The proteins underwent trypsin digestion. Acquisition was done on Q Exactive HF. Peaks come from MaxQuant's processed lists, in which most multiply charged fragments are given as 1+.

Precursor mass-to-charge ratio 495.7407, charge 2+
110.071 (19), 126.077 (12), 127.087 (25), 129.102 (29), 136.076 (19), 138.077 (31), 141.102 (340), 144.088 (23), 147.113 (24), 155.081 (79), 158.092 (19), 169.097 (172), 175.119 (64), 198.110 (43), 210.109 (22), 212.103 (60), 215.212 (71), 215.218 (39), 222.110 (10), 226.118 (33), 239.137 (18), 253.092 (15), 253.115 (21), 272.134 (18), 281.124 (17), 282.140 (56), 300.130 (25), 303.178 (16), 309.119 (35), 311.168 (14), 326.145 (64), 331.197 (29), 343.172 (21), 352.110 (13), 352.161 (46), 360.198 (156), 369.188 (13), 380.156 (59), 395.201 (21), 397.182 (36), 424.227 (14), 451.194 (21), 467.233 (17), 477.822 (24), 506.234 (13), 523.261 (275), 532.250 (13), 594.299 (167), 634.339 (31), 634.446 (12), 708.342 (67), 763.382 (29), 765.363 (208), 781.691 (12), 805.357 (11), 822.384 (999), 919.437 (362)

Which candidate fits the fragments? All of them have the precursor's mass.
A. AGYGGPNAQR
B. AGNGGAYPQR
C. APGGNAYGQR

C
How many b and y ions match? 3 for A, 5 for B and 12 for C.

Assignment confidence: 0.99
What each peak is: 127.087 int(PG-CO), 136.076 imm. Y, 141.102 a2, 155.081 int(PG), 158.092 y1-NH3, 169.097 b2, 175.119 y1, 212.103 int(PGG), 226.118 b3, 300.130 int(GGNA), 303.178 y2, 326.145 int(PGGN), 343.172 y3-NH3, 360.198 y3, 369.188 a5, 380.156 b5-NH3, 397.182 b5, 451.194 b6-NH3, 506.234 y4-NH3, 523.261 y4, 594.299 y5, 708.342 y6, 765.363 y7, 805.357 y8-NH3, 822.384 y8, 919.437 y9